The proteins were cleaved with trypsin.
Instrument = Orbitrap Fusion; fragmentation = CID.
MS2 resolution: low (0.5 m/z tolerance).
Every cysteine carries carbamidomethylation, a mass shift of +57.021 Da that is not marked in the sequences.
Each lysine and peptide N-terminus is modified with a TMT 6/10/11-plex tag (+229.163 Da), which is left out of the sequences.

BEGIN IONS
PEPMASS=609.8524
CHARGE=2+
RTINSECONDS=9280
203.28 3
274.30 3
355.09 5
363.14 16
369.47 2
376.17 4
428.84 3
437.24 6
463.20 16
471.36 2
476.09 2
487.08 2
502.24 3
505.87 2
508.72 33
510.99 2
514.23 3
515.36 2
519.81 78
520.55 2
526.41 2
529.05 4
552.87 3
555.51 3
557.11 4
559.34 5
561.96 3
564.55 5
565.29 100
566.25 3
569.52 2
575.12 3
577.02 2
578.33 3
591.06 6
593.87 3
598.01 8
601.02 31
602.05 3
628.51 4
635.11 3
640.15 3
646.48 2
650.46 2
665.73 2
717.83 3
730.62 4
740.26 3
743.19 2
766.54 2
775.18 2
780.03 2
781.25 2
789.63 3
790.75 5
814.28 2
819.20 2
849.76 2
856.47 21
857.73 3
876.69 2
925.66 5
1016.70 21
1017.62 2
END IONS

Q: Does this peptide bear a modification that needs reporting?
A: No, there is none to report.

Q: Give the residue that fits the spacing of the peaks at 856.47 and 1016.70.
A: Between the peaks lies a gap of 160.23, matching cysteine (C) with carbamidomethylation, for which the residue mass is 160.03.

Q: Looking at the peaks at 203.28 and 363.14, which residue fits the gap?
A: The separation is 159.86, consistent with cysteine (C) with carbamidomethylation at residue mass 160.03.

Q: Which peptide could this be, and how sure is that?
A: LTLADICLA
Confidence: almost certain
Lower-ranked matches: -

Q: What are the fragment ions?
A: 203.28 -> y2, 363.14 -> y3, 628.51 -> b4, 856.47 -> b6, 1016.70 -> b7, 601.02 -> precursor-H2O²⁺, 1017.62 -> b7 iso1